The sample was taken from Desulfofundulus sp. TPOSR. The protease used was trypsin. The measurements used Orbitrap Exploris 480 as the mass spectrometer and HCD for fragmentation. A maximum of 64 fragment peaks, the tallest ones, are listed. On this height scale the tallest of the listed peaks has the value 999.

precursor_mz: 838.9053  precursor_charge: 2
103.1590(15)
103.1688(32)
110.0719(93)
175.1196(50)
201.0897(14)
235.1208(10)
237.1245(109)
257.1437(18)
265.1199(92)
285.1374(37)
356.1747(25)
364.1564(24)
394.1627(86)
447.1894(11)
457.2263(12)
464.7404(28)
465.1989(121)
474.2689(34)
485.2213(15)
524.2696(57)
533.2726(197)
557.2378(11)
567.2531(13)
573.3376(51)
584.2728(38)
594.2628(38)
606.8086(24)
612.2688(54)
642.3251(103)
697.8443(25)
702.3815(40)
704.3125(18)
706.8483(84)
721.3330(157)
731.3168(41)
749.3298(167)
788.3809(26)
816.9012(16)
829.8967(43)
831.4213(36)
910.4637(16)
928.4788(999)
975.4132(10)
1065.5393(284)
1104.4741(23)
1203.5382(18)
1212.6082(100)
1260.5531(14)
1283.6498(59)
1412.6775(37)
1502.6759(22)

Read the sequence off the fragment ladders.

Precursor m/z 838.9053, charge 2+, neutral mass 1675.796 Da.

Stepping through the y ions from the C-terminus, beginning from water plus a proton (19.018):
y1 175.1196: +156.1018 = R
y ion 474.2689: +299.1493 = a gap (could be L/I + W, in either order)
y ion 573.3376: +99.0687 = V
y ion 702.3815: +129.0439 = E
y ion 831.4213: +129.0398 = E
y ion 928.4788: +97.0575 = P
y ion 1065.5393: +137.0605 = H
y ion 1212.6082: +147.0689 = F
y ion 1283.6498: +71.0416 = A
y ion 1412.6775: +129.0277 = E
The last y ion falls 264.13 short of MH+, which corresponds to a gap (could be T + Y, in either order)

b ions: N-terminus first, starting mass one proton (1.007):
b2 265.1199: +264.1126 = a gap (could be T + Y, in either order)
b3 394.1627: +129.0428 = E
b4 465.1989: +71.0362 = A
b5 612.2688: +147.0699 = F
b6 749.3298: +137.0610 = H
b ion 1104.4741: +355.1443 = residues left unassigned
b ion 1203.5382: +99.0641 = V
b ion 1260.5531: +57.0149 = G
b ion 1502.6759: +242.1228 = a gap (could be E + L/I, or K + N, in either order)
Delta mass, final b ion to full peptide (MH+ minus water): 156.12 = R

From these steps alone: [264.1126]EAFHPEEVG[242.1228]R.

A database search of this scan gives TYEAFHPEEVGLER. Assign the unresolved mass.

Gap 264.1126 -> TY (264.111)
Gap 242.1228 -> LE (242.127)
Peptide mass: 1675.784 Da (calculated).

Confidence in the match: 99%
Matched peaks:
  110.0719 Imm-H
  175.1196 y1
  201.0897 internal EA
  235.1208 internal HP
  237.1245 a2
  265.1199 b2
  285.1374 internal FH
  356.1747 internal AFH
  394.1627 b3
  447.1894 b4-H2O
  464.7404 y8(2+)
  465.1989 b4
  474.2689 y4
  524.2696 y9-H2O(2+)
  533.2726 y9(2+)
  573.3376 y5
  584.2728 a5
  594.2628 b5-H2O
  606.8086 y10(2+)
  612.2688 b5
  642.3251 y11(2+)
  697.8443 y12-H2O(2+)
  702.3815 y6
  706.8483 y12(2+)
  721.3330 a6
  731.3168 b6-H2O
  749.3298 b6
  788.3809 y13(2+)
  829.8967 precursor-H2O(2+)
  831.4213 y7
  910.4637 y8-H2O
  928.4788 y8
  1065.5393 y9
  1104.4741 b9
  1203.5382 b10
  1212.6082 y10
  1260.5531 b11
  1283.6498 y11
  1412.6775 y12
  1502.6759 b13